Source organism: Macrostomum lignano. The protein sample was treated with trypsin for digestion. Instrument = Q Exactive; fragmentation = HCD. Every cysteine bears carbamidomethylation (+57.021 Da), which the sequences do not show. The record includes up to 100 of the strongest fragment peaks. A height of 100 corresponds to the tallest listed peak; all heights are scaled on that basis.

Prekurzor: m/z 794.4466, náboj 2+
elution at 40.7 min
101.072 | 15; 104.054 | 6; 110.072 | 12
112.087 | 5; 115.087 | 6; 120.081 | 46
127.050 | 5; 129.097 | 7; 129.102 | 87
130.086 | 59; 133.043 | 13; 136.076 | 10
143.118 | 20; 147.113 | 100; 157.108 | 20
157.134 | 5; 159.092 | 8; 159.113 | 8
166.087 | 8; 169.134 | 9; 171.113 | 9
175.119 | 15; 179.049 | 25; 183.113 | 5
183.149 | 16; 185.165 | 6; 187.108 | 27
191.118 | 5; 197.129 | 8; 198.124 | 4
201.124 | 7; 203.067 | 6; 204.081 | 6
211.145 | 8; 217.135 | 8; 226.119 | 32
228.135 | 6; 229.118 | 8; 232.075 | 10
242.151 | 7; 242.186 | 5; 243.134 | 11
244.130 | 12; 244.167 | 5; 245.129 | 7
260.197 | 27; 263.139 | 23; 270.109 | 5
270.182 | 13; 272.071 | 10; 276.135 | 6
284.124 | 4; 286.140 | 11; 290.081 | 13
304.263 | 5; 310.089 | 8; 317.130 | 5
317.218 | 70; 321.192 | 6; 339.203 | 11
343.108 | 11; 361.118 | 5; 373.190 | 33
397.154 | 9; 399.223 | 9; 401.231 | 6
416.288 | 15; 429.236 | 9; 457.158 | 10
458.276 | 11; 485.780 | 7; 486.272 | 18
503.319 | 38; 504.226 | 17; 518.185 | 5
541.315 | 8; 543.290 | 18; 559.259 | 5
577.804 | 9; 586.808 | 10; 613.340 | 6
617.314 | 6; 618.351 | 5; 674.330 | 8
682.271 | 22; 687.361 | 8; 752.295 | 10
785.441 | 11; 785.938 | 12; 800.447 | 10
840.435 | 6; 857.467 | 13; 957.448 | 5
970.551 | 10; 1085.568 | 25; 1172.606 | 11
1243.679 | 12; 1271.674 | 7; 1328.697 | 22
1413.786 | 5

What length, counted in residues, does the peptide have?
It has 15 residues.

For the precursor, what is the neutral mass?
The calculation (m/z − 1.00728) × 2 returns 1586.879 Da.

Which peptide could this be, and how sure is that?
RPFTANLGLDSVGIK
Assignment confidence: 99%
Could also be: n/a

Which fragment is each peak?
imm R-NH3 at 112.087, imm F at 120.081, y1-H2O at 129.102, y1-NH3 at 130.086, LG-CO internal at 143.118, y1 at 147.113, SV-CO internal at 159.113, LG internal at 171.113, SV internal at 187.108, LD-CO internal at 201.124, DS internal at 203.067, PF-CO internal at 217.135, SVG-H2O internal at 226.119, NL internal at 228.135, LD internal at 229.118, y2-H2O at 242.186, SVG internal at 244.130, PF internal at 245.129, y2 at 260.197, VGI internal at 270.182, GLD internal at 286.140, y3 at 317.218, LGLD internal at 399.223, b3 at 401.231, y4 at 416.288, b8²⁺ at 429.236, b9²⁺ at 485.780, y5 at 503.319, b10²⁺ at 543.290, b11-H2O²⁺ at 577.804, b11²⁺ at 586.808, y6 at 618.351, b6 at 687.361, precursor-H2O²⁺ at 785.441, precursor-NH3²⁺ at 785.938, b7 at 800.447, b8-NH3 at 840.435, b8 at 857.467, b9 at 970.551, b10 at 1085.568, b11 at 1172.606, a12 at 1243.679, b12 at 1271.674, b13 at 1328.697, y14-H2O at 1413.786

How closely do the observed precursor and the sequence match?
Calculated m/z 794.4463 implies an error of +0.4 ppm.